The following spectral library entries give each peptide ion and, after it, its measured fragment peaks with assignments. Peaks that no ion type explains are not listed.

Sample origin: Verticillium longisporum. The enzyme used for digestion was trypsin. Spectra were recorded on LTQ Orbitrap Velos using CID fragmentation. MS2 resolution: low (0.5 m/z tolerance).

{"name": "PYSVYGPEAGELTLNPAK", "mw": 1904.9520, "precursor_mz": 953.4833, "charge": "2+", "mzs": [315.3,330.2,348.1,429.2,542.4,582.4,592.3,610.2,643.5,649.3,823.6,893.5,942.7,943.9,944.5,1013.5,1150.4,1239.7,1263.4,1296.6,1364.4,1459.7,1558.9,1573.6,1591.5,1645.8], "intensities": [4,5,4,11,3,3,7,10,7,4,4,3,20,4,4,6,3,48,3,100,4,58,5,3,13,10], "annotation": ["y3+","b3-H2O+","b3+","y4+","y5+","a5+","b5-H2O+","b5+","y6+","b6-H2O+","y16++","b8+","y9+","y9+ 13C","precursor-H2O++","y10+","b11+","y12+","b12+","y13+","b13+","y14+","y15+","b15-H2O+","b15+","y16+"]}
Posterior probability: 99%